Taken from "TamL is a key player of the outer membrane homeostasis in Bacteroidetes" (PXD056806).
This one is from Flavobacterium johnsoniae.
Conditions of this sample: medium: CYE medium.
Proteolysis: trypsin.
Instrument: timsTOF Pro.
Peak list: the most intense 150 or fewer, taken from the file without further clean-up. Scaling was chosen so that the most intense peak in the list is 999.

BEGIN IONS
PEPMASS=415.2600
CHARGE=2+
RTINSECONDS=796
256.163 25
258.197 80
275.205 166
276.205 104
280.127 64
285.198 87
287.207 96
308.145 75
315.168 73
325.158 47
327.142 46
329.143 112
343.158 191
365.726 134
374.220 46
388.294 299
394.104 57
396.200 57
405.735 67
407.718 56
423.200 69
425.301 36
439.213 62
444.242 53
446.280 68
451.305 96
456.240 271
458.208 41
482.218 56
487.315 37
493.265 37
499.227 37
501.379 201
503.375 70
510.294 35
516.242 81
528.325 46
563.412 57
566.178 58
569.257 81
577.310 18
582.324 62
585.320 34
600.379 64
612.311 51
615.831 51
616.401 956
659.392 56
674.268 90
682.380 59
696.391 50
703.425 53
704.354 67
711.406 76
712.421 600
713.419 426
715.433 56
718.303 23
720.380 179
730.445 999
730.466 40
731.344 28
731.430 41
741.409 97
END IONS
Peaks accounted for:
- y2 +KK, 275.21
- y3 +L, 388.29
- y4 +L, 501.38
- y5 +D, 616.40
- y6 +N, 730.45
- y6^2+, 365.73
- b3 +VND, 329.14
- y6-H2O, 712.42
- internal NDL, 343.16
- y6-H2O M+1, 713.42
Assignment: VNDLLKK (confident, 99%)
Calculated mass: 828.5069 Da | Share of listed intensity explained: 54% | Protein: Periplasmic beta-glucosidase (SAMN05444388_101366, A0A1M5GDM2) | Location: 27-33 | Order not shown by the fragments: none